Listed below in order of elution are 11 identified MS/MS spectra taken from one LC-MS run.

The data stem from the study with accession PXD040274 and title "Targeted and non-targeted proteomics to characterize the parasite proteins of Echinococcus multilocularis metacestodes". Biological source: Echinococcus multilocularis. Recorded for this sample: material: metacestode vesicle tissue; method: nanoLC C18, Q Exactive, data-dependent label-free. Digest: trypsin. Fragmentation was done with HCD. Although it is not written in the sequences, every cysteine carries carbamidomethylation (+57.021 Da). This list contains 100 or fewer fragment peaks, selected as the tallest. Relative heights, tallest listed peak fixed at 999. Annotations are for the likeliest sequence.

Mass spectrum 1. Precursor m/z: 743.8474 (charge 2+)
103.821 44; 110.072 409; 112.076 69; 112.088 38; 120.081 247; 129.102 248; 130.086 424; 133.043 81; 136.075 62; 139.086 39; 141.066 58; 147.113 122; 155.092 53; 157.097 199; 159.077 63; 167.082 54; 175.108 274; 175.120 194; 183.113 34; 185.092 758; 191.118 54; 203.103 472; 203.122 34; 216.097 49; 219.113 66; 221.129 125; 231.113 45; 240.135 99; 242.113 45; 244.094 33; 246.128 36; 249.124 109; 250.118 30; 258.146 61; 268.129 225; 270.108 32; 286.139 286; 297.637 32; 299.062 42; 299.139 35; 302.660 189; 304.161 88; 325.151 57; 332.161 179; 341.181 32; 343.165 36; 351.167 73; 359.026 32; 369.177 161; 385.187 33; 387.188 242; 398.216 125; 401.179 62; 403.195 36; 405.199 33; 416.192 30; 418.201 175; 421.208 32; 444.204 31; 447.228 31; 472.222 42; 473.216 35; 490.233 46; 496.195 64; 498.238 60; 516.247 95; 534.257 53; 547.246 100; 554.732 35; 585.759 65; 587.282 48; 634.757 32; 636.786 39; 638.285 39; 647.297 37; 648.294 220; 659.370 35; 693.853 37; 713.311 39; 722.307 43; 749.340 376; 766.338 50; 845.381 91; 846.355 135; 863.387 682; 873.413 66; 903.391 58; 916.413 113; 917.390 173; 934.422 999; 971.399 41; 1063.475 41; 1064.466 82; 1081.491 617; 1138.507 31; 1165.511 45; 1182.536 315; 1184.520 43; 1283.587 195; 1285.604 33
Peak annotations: 112.088 is R-NH3 immonium, 120.081 is F immonium, 175.108 is a2, 175.120 is y1, 185.092 is b2-H2O, 191.118 is FA-CO internal, 203.103 is b2, 216.097 is NT internal, 219.113 is FA internal, 221.129 is TF-CO internal, 231.113 is TF-H2O internal, 244.094 is EN internal, 249.124 is TF internal, 286.139 is b3-H2O, 304.161 is y2, 387.188 is b4-H2O, 401.179 is y3-NH3, 405.199 is b4, 418.201 is y3, 421.208 is TTFA internal, 534.257 is b5-H2O, 547.246 is y4, 648.294 is y5, 749.340 is y6, 845.381 is y7-H2O, 846.355 is y7-NH3, 863.387 is y7, 916.413 is y8-H2O, 917.390 is y8-NH3, 934.422 is y8, 1063.475 is y9-H2O, 1064.466 is y9-NH3, 1081.491 is y9, 1165.511 is b11-NH3, 1182.536 is b11, 1283.587 is y11
Proposed peptides: {"TTTTFANTTENER isolated at M+1": "near certain"}
Modifications: none
Share of listed intensity explained: 61%

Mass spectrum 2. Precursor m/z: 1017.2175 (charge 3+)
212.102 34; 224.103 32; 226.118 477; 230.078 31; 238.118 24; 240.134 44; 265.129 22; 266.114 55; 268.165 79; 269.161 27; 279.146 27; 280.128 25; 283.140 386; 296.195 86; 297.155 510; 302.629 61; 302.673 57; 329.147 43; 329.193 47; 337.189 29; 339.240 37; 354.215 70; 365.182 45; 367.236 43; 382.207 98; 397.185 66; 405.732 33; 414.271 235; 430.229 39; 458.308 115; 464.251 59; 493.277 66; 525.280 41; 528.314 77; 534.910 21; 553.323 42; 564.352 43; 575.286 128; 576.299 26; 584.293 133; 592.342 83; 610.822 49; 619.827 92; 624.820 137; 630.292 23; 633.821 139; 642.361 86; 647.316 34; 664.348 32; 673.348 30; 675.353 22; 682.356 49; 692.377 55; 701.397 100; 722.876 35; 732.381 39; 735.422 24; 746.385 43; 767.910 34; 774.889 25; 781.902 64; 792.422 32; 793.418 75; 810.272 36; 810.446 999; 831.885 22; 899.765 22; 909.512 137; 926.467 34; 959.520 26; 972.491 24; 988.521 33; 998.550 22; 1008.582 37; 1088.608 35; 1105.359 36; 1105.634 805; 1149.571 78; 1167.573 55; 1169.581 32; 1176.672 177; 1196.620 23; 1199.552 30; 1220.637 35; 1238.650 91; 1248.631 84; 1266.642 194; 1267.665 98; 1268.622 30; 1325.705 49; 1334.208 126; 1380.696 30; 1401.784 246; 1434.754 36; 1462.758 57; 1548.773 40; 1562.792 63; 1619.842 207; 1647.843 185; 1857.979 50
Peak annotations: 212.102 is NP internal, 226.118 is PQ internal, 265.129 is b3-H2O, 266.114 is b3-NH3, 268.165 is APV internal, 283.140 is b3, 296.195 is PVV internal, 297.155 is PQA internal, 354.215 is a4, 365.182 is b4-NH3, 367.236 is APVV internal, 382.207 is b4, 397.185 is PANN internal, 414.271 is y4, 493.277 is PQAPV internal, 525.280 is PPSSR internal, 528.314 is y5, 553.323 is y11++, 592.342 is PQAPVV internal, 642.361 is y6, 701.397 is y14++, 774.889 is b16++, 793.418 is y8-NH3, 810.446 is y8, 909.512 is y9, 972.491 is b20++, 1008.582 is y10, 1088.608 is y11-NH3, 1105.634 is y11, 1176.672 is y12, 1325.705 is y27-NH3++, 1334.208 is y27++, 1401.784 is y14, 1548.773 is b16, 1619.842 is a17, 1647.843 is b17
Proposed peptides: {"NAPVPPSSRPLNSSGSVPQAPVVPANNPGLK isolated at M+1": "very likely"}
Modifications: none
Share of listed intensity explained: 64%

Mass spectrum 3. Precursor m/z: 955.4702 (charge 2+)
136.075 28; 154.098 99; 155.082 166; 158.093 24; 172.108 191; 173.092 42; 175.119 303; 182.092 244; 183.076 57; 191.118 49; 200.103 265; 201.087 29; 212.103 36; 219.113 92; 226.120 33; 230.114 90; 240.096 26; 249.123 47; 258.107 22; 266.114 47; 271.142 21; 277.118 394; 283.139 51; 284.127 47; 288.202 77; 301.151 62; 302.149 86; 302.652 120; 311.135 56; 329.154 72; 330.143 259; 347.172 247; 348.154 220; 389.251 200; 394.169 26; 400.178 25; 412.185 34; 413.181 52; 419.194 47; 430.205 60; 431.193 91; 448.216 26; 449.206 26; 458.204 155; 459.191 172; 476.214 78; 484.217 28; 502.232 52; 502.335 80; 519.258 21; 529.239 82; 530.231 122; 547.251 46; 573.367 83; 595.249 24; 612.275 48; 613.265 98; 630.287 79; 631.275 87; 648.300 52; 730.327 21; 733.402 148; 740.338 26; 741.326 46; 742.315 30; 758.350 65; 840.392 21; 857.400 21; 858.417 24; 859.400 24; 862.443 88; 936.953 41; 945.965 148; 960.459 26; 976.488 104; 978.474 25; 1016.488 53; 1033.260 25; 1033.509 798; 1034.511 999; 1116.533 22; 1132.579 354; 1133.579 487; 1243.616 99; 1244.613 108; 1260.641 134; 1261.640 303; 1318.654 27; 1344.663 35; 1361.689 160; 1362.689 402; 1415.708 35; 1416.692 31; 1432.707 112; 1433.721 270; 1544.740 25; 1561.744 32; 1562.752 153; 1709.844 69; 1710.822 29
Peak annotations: 155.082 is AT-H2O internal, 158.093 is y1-NH3, 172.108 is a2, 173.092 is AT internal, 175.119 is y1, 182.092 is b2-H2O, 183.076 is b2-NH3, 191.118 is AF-CO internal, 200.103 is b2, 201.087 is EA internal, 212.103 is TQ-H2O internal, 219.113 is AF internal, 230.114 is TQ internal, 249.123 is FE-CO internal, 271.142 is VGN internal, 277.118 is FE internal, 283.139 is ATQ-H2O internal, 288.202 is y2, 301.151 is ATQ internal, 330.143 is b3-NH3, 347.172 is b3, 348.154 is AFE internal, 389.251 is y3, 419.194 is AFEA internal, 448.216 is a4, 449.206 is FEAT internal, 458.204 is b4-H2O, 459.191 is b4-NH3, 476.214 is b4, 502.335 is y4, 519.258 is a5, 529.239 is b5-H2O, 547.251 is b5, 573.367 is y5, 630.287 is b6-H2O, 631.275 is b6-NH3, 648.300 is b6, 733.402 is y6, 758.350 is b7-H2O, 862.443 is y7, 976.488 is y8, 1016.488 is y9-NH3, 1033.509 is y9, 1034.511 is y9 13C, 1132.579 is y10, 1133.579 is y10 13C, 1243.616 is y11-NH3, 1244.613 is y11-NH3 13C, 1260.641 is y11, 1261.640 is y11 13C, 1344.663 is y12-NH3, 1361.689 is y12, 1362.689 is y12 13C, 1544.740 is y14-NH3
Proposed peptides: {"QAFEATQVGNECALTIR isolated at M+2": "near certain"}
Modifications: only the fixed ones
Share of listed intensity explained: 77%

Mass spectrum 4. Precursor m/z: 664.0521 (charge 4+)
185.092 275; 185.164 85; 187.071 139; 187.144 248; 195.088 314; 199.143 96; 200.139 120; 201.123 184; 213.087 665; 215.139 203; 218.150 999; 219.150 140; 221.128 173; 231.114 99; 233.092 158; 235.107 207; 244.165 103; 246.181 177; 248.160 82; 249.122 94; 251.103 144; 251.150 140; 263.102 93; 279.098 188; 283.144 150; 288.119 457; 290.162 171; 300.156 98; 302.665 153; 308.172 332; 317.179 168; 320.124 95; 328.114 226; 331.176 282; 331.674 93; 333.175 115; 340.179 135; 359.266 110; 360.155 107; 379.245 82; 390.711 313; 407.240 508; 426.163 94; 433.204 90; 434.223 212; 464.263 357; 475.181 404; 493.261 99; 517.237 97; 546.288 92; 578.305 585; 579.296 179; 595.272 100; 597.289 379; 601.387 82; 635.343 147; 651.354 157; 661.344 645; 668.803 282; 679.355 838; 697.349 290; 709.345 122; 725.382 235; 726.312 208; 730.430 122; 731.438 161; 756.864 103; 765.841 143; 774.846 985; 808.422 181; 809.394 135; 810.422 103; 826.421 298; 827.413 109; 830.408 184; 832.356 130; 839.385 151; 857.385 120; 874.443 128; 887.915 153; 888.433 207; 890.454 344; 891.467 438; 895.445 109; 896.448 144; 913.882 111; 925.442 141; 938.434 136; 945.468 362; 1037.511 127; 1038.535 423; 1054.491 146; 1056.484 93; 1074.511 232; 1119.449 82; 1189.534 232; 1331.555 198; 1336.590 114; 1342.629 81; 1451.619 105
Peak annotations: 185.092 is DP-CO internal, 187.071 is EG internal, 195.088 is b2, 200.139 is y2-H2O, 201.123 is y2-NH3, 213.087 is DP internal, 218.150 is y2, 221.128 is TF-CO internal, 231.114 is TF-H2O internal, 235.107 is DF-CO internal, 249.122 is TF internal, 251.103 is YD-CO internal, 263.102 is DF internal, 279.098 is YD internal, 288.119 is TDA internal, 290.162 is b3-H2O, 308.172 is b3, 328.114 is DPD internal, 331.176 is b7-H2O++, 333.175 is y3, 340.179 is b7++, 360.155 is PDF internal, 379.245 is a4, 407.240 is b4, 426.163 is FYD internal, 434.223 is y4, 464.263 is b5, 475.181 is DPDF internal, 578.305 is b6, 595.272 is y10++, 597.289 is y5, 651.354 is a7, 661.344 is b7-H2O, 668.803 is y11++, 679.355 is b7, 725.382 is y6, 726.312 is y12++, 765.841 is y13-H2O++, 774.846 is y13++, 808.422 is b8-H2O, 809.394 is b8-NH3, 826.421 is b8, 832.356 is y14++, 888.433 is y7, 913.882 is y15++, 945.468 is y8, 1056.484 is y9-H2O, 1074.511 is y9, 1189.534 is y10, 1336.590 is y11, 1451.619 is y12
Proposed peptides: {"HGLVGNTFYDPDFDEGYKYTDAK isolated at M+1": "near certain"}
Modifications: none
Share of listed intensity explained: 65%

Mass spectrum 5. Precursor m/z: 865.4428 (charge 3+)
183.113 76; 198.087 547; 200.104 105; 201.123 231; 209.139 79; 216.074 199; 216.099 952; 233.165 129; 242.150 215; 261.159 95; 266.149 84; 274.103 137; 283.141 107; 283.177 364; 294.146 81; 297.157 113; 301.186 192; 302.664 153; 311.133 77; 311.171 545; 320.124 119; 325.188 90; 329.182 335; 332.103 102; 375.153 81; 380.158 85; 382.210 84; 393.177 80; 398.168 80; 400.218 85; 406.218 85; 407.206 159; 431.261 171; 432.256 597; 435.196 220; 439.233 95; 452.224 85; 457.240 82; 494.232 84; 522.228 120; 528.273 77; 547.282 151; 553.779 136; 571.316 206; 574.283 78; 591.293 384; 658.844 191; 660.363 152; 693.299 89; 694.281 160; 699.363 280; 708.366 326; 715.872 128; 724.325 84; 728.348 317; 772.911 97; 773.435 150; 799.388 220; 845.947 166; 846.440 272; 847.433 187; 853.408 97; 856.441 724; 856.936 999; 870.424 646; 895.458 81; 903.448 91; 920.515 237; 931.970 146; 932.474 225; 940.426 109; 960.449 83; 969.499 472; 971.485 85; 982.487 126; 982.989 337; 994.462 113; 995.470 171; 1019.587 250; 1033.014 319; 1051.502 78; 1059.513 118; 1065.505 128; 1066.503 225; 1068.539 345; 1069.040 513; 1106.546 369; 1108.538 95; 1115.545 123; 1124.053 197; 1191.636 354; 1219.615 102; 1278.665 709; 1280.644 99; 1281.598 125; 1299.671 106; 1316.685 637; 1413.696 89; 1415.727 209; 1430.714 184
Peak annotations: 198.087 is b3-H2O, 216.099 is b3, 242.150 is VAA internal, 274.103 is TGD internal, 301.186 is a4, 311.171 is b4-H2O, 320.124 is GDF internal, 325.188 is LNP internal, 329.182 is b4, 332.103 is CGN internal, 375.153 is TTGD internal, 400.218 is ASLQ internal, 431.261 is y4, 439.233 is b5-H2O, 457.240 is b5, 528.273 is b6, 553.779 is y10++, 591.293 is y5, 658.844 is y12++, 715.872 is y13++, 728.348 is y6, 799.388 is y7, 845.947 is y15++, 853.408 is y8-NH3, 870.424 is y8, 903.448 is y16++, 931.970 is y17++, 932.474 is y17++ 13C, 969.499 is y9, 982.487 is y18++, 982.989 is y18++ 13C, 1033.014 is y19++, 1059.513 is y20-H2O++, 1068.539 is y20++, 1069.040 is y20++ 13C, 1106.546 is y10, 1124.053 is y21-NH3++, 1219.615 is y11, 1299.671 is y12-NH3, 1316.685 is y12, 1413.696 is y13-NH3, 1430.714 is y13
Proposed peptides: {"GASLQATTGDFLNPLHVAAHCGNLK isolated at M+2": "near certain"}
Modifications: only the fixed ones
Share of listed intensity explained: 49%

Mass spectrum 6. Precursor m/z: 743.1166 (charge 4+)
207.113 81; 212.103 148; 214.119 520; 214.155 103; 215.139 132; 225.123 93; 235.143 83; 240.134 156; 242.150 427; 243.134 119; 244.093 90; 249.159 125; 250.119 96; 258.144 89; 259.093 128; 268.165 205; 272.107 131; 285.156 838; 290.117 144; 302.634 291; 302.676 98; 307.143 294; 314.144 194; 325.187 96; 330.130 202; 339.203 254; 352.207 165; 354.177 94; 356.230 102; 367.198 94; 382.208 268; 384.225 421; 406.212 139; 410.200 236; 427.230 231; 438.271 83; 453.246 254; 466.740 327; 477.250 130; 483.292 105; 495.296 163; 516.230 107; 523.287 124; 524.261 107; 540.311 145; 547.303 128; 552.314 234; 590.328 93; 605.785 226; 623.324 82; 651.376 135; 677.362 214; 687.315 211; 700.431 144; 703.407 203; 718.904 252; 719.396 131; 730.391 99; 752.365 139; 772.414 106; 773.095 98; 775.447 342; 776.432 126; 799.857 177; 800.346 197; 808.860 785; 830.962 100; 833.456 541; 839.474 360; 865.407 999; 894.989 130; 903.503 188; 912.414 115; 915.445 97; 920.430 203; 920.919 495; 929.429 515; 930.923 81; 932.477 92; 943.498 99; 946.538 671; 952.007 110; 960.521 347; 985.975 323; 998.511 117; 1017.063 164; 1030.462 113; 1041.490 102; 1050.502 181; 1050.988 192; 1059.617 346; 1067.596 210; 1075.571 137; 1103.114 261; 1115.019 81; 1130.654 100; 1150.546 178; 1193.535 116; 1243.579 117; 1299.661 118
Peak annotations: 214.119 is b2, 214.155 is LQ-CO internal, 215.139 is EL-CO internal, 225.123 is EL-H2O internal, 235.143 is y5+++, 240.134 is SVA-H2O internal, 242.150 is LQ internal, 243.134 is EL internal, 244.093 is EN internal, 258.144 is SVA internal, 259.093 is EE internal, 285.156 is b3, 330.130 is AEE internal, 352.207 is y5++, 356.230 is a4, 367.198 is b4-NH3, 384.225 is b4, 466.740 is y7++, 483.292 is b5, 524.261 is y8++, 547.303 is y4, 552.314 is b6-H2O, 605.785 is y9++, 651.376 is b7-H2O, 687.315 is y10++, 703.407 is y5, 799.857 is y12-H2O++, 800.346 is y12-NH3++, 808.860 is y12++, 865.407 is y13++, 915.445 is y7-NH3, 920.430 is y14-H2O++, 920.919 is y14-NH3++, 929.429 is y14++, 932.477 is y7, 985.975 is y15++, 998.511 is b10, 1030.462 is y8-NH3, 1041.490 is y16-H2O++, 1050.502 is y16++, 1115.019 is y17++, 1150.546 is y18++, 1193.535 is y9-NH3, 1243.579 is y20++
Proposed peptides: {"VNAVVSVAEELQLENYYDNDRIQMR isolated at M+1": "near certain"}
Modifications: none
Share of listed intensity explained: 50%

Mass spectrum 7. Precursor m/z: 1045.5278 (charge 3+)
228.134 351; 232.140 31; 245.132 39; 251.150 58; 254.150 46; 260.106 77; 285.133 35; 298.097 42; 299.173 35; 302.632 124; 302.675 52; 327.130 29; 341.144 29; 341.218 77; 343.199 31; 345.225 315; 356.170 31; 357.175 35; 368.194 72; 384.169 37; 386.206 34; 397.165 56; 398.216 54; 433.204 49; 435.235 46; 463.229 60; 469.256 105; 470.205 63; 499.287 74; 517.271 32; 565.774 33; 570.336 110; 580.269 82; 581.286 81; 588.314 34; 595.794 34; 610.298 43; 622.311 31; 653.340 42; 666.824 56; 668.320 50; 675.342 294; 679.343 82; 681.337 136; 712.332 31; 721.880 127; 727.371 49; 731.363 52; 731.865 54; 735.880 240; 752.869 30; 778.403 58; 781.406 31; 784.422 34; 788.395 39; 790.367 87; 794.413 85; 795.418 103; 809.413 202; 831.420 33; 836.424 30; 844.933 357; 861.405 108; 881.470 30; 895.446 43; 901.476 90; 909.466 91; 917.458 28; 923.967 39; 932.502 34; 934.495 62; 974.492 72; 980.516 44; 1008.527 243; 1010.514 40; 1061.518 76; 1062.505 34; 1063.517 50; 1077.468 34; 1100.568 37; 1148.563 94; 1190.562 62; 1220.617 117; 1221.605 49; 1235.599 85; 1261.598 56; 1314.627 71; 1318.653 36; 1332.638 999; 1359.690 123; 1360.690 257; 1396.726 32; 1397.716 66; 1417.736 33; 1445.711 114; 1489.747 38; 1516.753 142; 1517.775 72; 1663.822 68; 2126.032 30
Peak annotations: 228.134 is b2, 232.140 is y2, 251.150 is LH internal, 285.133 is HF internal, 298.097 is CH internal, 341.218 is b3, 345.225 is y3, 356.170 is HFA internal, 357.175 is AGDI internal, 386.206 is NLSA internal, 397.165 is CHV internal, 398.216 is LHF internal, 463.229 is PDLH internal, 469.256 is LHFA internal, 499.287 is b5, 517.271 is y5, 565.774 is y12-H2O++, 588.314 is y6, 610.298 is PDLHF internal, 666.824 is y14++, 675.342 is y7, 681.337 is PDLHFA internal, 727.371 is b13-NH3++, 735.880 is b13++, 790.367 is y8, 809.413 is b14++, 836.424 is b15-NH3++, 844.933 is b15++, 861.405 is y9, 881.470 is a8, 901.476 is b16++, 909.466 is b8, 974.492 is y10, 1008.527 is b9, 1061.518 is y11, 1063.517 is y21++, 1148.563 is y12, 1220.617 is b11, 1221.605 is b23-NH3++, 1235.599 is y13, 1261.598 is y24++, 1314.627 is y14-H2O, 1332.638 is y14, 1445.711 is y15, 1516.753 is y16, 1663.822 is y17, 2126.032 is y21
Proposed peptides: {"INLSAICHVPDLHFALPSSSLADSAGDIGR isolated at M+1": "near certain"}
Modifications: only the fixed ones
Share of listed intensity explained: 65%

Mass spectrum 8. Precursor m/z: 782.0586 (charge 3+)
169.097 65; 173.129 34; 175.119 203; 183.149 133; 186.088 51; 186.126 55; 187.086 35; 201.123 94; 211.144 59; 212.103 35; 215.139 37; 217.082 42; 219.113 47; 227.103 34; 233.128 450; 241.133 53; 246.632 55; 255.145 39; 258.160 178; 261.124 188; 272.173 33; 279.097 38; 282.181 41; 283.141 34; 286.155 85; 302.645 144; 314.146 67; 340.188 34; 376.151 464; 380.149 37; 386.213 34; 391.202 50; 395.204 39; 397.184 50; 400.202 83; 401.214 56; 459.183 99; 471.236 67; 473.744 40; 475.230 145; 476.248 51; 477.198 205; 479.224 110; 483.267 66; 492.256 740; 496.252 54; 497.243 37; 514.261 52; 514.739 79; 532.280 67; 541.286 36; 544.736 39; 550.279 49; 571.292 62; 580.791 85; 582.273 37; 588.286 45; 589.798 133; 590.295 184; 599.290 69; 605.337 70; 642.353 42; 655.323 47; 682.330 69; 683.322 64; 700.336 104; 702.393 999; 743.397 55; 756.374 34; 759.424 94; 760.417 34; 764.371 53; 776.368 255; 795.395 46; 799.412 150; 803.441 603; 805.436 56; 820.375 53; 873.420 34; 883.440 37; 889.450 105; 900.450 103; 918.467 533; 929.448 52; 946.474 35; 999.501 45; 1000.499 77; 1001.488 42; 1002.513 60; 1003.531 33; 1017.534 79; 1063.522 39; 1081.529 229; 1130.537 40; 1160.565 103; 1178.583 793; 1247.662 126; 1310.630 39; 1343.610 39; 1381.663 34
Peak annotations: 173.129 is TV-CO internal, 175.119 is y1, 183.149 is PI-CO internal, 186.088 is NA internal, 201.123 is TV internal, 211.144 is PI internal, 217.082 is DT internal, 219.113 is FA internal, 233.128 is PY-CO internal, 246.632 is y4++, 258.160 is a2, 261.124 is PY internal, 279.097 is YD internal, 286.155 is b2, 314.146 is NAQ internal, 376.151 is PYD internal, 395.204 is y3, 400.202 is b3, 471.236 is b4, 475.230 is y4-NH3, 476.248 is QTVF internal, 477.198 is PYDT internal, 492.256 is y4, 580.791 is y10-H2O++, 582.273 is b5-NH3, 589.798 is y10++, 590.295 is y10++ 13C, 599.290 is b5, 605.337 is y5, 682.330 is b6-H2O, 683.322 is b6-NH3, 700.336 is b6, 702.393 is y6, 799.412 is b7, 803.441 is y7, 900.450 is y8-H2O, 918.467 is y8, 929.448 is b8-NH3, 946.474 is b8, 999.501 is b9-H2O, 1000.499 is b9-NH3, 1063.522 is y9-H2O, 1081.529 is y9, 1160.565 is y10-H2O, 1178.583 is y10
Proposed peptides: {"WVNAQTVFAM(ox)PYDTPIPGYR isolated at M+2": "very likely"}
Modifications: oxidation on M10
Share of listed intensity explained: 72%

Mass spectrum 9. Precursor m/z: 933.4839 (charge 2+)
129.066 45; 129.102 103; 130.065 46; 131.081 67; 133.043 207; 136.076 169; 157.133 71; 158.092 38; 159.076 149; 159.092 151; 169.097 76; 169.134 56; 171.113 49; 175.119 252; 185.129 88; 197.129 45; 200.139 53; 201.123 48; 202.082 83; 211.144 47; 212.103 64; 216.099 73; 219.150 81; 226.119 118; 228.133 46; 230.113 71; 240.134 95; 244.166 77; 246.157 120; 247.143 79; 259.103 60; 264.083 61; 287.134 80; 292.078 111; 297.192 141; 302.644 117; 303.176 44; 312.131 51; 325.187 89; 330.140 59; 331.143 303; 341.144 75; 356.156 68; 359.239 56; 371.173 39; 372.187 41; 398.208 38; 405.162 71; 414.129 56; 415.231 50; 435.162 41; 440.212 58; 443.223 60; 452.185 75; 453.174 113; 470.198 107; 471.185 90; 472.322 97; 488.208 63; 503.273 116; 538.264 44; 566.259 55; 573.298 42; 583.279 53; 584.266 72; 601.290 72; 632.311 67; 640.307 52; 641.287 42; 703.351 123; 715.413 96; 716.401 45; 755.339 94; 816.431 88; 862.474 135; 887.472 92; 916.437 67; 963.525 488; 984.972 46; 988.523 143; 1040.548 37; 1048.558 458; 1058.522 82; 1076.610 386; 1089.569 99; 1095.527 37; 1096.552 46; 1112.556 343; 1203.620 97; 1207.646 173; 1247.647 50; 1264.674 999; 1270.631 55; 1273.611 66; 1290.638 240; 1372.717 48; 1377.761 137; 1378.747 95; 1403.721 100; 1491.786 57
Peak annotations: 131.081 is a2, 158.092 is y1-NH3, 159.076 is b2, 175.119 is y1, 212.103 is b3-H2O, 216.099 is AGS internal, 230.113 is b3, 246.157 is y2, 259.103 is GSN internal, 287.134 is b4, 330.140 is AGSN internal, 356.156 is b5-H2O, 359.239 is y3, 372.187 is GSNI internal, 470.198 is b6-H2O, 471.185 is b6-NH3, 472.322 is y4, 488.208 is b6, 573.298 is a7, 583.279 is b7-H2O, 584.266 is b7-NH3, 601.290 is b7, 640.307 is b8-H2O, 641.287 is b8-NH3, 715.413 is y6, 862.474 is y7, 963.525 is y8, 1076.610 is y9, 1207.646 is y10, 1247.647 is y11-NH3, 1264.674 is y11, 1377.761 is y12, 1491.786 is y13
Proposed peptides: {"SAAGSNIGMITFNELLAR isolated at M+1": "near certain"}
Modifications: none
Share of listed intensity explained: 42%

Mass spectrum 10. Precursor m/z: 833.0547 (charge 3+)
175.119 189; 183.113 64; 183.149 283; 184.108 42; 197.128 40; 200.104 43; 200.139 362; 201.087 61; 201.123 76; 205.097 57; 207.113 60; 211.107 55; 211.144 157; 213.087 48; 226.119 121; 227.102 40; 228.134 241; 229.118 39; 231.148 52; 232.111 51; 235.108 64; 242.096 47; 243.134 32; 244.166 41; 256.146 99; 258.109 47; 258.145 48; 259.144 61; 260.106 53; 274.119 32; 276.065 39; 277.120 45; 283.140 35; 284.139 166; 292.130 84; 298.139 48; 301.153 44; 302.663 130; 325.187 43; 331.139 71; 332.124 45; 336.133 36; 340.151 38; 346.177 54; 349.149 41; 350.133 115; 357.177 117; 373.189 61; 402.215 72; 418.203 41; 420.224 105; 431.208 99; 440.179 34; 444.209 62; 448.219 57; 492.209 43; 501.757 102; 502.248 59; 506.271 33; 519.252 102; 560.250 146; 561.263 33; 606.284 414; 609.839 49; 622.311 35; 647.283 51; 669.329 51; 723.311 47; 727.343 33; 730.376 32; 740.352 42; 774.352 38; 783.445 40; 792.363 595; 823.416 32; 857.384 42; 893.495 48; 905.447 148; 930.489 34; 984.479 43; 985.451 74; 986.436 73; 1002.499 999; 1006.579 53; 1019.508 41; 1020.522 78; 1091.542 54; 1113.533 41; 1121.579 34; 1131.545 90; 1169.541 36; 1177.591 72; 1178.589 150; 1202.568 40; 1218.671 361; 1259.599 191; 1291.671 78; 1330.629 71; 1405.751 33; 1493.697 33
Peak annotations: 175.119 is y1, 183.149 is PL-CO internal, 200.104 is AGA internal, 200.139 is a2, 201.087 is AE internal, 207.113 is YA-CO internal, 211.107 is b2-NH3, 211.144 is PL internal, 227.102 is EP internal, 228.134 is b2, 235.108 is YA internal, 243.134 is LE internal, 256.146 is PW-CO internal, 258.109 is GAE internal, 274.119 is WS internal, 277.120 is FE internal, 284.139 is PW internal, 292.130 is YAG internal, 298.139 is AEP internal, 340.151 is b3-NH3, 357.177 is b3, 418.203 is y3, 431.208 is PWF internal, 440.179 is FEY internal, 444.209 is b4, 501.757 is y8++, 519.252 is y4, 560.250 is PWFE internal, 606.284 is y5, 723.311 is PWFEY internal, 727.343 is b6, 774.352 is y6-H2O, 792.363 is y6, 857.384 is b7-NH3, 905.447 is y7, 1002.499 is y8, 1113.533 is y9-H2O, 1131.545 is y9, 1202.568 is y10, 1259.599 is y11, 1330.629 is y12, 1493.697 is y13
Proposed peptides: {"NLESPWFEYAGAEPLWSTNER isolated at M+1": "near certain"}
Modifications: none
Share of listed intensity explained: 61%

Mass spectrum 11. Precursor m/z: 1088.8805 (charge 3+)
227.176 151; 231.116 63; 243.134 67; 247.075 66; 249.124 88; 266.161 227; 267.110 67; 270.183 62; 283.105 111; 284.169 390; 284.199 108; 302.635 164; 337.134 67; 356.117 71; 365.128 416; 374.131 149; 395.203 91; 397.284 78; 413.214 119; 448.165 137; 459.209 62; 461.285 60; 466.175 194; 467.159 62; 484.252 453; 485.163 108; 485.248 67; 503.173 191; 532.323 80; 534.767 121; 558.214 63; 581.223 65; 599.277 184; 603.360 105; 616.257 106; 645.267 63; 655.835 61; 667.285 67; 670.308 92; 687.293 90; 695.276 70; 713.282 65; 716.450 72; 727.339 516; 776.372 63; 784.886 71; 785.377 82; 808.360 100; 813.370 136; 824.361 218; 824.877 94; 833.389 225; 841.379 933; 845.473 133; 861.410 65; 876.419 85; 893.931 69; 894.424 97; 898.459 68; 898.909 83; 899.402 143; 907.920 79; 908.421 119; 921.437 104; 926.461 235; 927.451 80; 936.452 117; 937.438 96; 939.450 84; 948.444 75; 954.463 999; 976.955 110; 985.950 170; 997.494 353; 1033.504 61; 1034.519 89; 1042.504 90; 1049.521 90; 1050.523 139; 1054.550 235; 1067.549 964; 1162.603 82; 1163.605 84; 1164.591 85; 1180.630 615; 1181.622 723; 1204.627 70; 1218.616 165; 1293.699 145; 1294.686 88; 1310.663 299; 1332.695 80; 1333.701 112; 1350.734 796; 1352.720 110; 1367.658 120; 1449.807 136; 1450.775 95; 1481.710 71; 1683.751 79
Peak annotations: 227.176 is LL internal, 231.116 is MV internal, 243.134 is LE internal, 247.075 is DM internal, 249.124 is FT internal, 266.161 is y2-H2O, 267.110 is EH internal, 270.183 is VGL internal, 284.169 is y2, 284.199 is GLL internal, 337.134 is a3, 365.128 is b3, 374.131 is GNSD internal, 395.203 is y3-H2O, 397.284 is GLLL internal, 413.214 is y3, 448.165 is b4-H2O, 461.285 is PLHL internal, 466.175 is b4, 484.252 is y4, 532.323 is PLHLA internal, 534.767 is b10++, 599.277 is y5, 603.360 is PLHLAA internal, 655.835 is b12++, 670.308 is y6, 727.339 is y7, 776.372 is b15-NH3++, 784.886 is b15++, 785.377 is a7, 813.370 is b7, 824.361 is y8-NH3, 833.389 is b16-H2O++, 841.379 is y8, 898.459 is a8, 898.909 is b17-H2O++, 899.402 is b17-NH3++, 907.920 is b17++, 908.421 is b17++ 13C, 926.461 is b8, 936.452 is y9-H2O, 937.438 is y9-NH3, 948.444 is b18-H2O++, 954.463 is y9, 976.955 is b19-H2O++, 985.950 is b19++, 997.494 is b9, 1033.504 is b20-H2O++, 1042.504 is b20++, 1049.521 is y10-H2O, 1050.523 is b10-H2O, 1067.549 is y10, 1162.603 is y11-H2O, 1163.605 is b11-H2O, 1180.630 is y11, 1181.622 is b11, 1293.699 is y12, 1294.686 is y25++, 1310.663 is b12, 1333.701 is y13-NH3, 1350.734 is y13, 1367.658 is b13, 1449.807 is y14, 1481.710 is b14, 1683.751 is b16
Proposed peptides: {"CGFTPLHLAALEGNSDMVGLLLLNGADAEHK isolated at M+1": "near certain"}
Modifications: only the fixed ones
Share of listed intensity explained: 80%